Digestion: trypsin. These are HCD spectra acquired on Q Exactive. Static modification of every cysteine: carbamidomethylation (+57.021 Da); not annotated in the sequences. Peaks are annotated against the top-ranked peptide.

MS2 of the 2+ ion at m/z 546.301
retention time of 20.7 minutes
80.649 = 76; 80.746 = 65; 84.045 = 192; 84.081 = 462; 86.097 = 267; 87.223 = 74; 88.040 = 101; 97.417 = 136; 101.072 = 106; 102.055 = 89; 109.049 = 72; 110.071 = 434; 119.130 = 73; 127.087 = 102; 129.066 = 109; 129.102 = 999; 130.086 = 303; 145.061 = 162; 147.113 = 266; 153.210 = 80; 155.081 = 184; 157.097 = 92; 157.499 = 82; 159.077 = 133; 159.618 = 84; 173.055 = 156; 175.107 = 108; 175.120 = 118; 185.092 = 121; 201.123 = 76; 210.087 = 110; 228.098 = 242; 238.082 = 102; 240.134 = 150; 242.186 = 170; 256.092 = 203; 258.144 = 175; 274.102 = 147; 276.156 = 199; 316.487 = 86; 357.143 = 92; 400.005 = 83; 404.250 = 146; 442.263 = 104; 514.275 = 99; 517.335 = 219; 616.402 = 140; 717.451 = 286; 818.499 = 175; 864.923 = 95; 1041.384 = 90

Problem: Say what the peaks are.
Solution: 84.045 [Imm-E-18]; 84.081 [Imm-K-17]; 86.097 [Imm-L/I]; 88.040 [a1]; 102.055 [Imm-E]; 129.102 [y1-18]; 130.086 [y1-17]; 145.061 [a2]; 147.113 [y1]; 173.055 [b2]; 256.092 [b3-18]; 258.144 [y2-18]; 274.102 [b3]; 276.156 [y2]; 357.143 [b4-18]; 404.250 [y3]; 517.335 [y4]; 616.402 [y5]; 717.451 [y6]; 818.499 [y7]

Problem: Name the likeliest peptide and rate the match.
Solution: DGTTTVLKEK
Posterior probability: 0.99

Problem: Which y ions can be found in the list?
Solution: y1, y2, y3, y4, y5, y6 and y7.

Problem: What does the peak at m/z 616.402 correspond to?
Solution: m/z 616.402 corresponds to y5, i.e. the last 5 residues (VLKEK), charge 1+.

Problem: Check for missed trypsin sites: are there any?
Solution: n = 1; after K8.

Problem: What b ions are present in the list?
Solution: b2 and b3.